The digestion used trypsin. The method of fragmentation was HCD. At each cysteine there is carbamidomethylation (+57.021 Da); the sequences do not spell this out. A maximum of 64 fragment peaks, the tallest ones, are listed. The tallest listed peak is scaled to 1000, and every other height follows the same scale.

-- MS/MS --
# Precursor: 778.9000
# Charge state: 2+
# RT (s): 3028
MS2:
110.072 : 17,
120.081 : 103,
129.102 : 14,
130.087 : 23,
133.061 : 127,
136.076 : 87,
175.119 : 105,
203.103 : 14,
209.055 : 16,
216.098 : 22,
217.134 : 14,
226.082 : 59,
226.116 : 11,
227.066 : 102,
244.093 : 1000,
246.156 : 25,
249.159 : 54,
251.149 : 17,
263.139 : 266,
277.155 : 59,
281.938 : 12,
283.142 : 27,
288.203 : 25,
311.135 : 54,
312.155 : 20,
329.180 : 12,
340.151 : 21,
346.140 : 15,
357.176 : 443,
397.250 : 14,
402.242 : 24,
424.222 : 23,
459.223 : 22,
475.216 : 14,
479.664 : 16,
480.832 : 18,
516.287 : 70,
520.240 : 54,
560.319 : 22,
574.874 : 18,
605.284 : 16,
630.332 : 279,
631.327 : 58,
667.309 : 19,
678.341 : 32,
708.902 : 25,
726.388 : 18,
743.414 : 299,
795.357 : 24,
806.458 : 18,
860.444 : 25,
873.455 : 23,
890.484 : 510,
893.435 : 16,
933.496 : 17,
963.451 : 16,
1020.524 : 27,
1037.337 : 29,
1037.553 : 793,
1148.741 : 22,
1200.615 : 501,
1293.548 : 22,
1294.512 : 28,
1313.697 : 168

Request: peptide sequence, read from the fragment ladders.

The 2+ precursor at m/z 778.9000 corresponds to a neutral mass of 1555.785 Da.

The y series is read from the C-terminus and starts from water plus a proton (19.018):
y1 175.119: +156.101 = R
y2 288.203: +113.084 = L/I
y3 402.242: +114.039 = N
y4 516.287: +114.045 = N
y5 630.332: +114.045 = N
y6 743.414: +113.082 = L/I
y7 890.484: +147.070 = F
y8 1037.553: +147.069 = F
y9 1200.615: +163.062 = Y
y10 1313.697: +113.082 = L/I
The gap from the last y ion to the whole peptide (MH+) is 243.10, which corresponds to a gap that fits D + Q, or E + N, or G + W (order open)

Start at 1.007 (a proton) and follow the b series from the N-terminus:
b2 244.093: +243.086 = a gap that fits D + Q, or E + N, or G + W (order open)
b3 357.176: +113.083 = L/I
b4 520.240: +163.064 = Y
b5 667.309: +147.069 = F

Combined: {243.086}LYFFLNNNLR. These steps give only the mass of each gap. Read L as L or I.

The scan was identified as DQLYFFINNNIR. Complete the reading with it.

243.086 = DQ (calculated 243.086)
Calculated mass 1555.778 Da; observed 1555.785 Da.

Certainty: 99%
Interpreted peaks: [(175.119, "y1"), (288.203, "y2"), (402.242, "y3"), (516.287, "y4"), (630.332, "y5"), (743.414, "y6"), (890.484, "y7"), (1037.553, "y8"), (1200.615, "y9"), (1313.697, "y10"), (244.093, "b2"), (357.176, "b3"), (520.240, "b4"), (667.309, "b5"), (726.388, "y6-NH3"), (873.455, "y7-NH3"), (1020.524, "y8-NH3"), (226.082, "b2-H2O"), (227.066, "b2-NH3"), (340.151, "b3-NH3"), (216.098, "a2"), (329.180, "a3"), (249.159, "LY-CO internal"), (277.155, "LY internal"), (424.222, "LYF internal"), (120.081, "Imm-F"), (136.076, "Imm-Y")]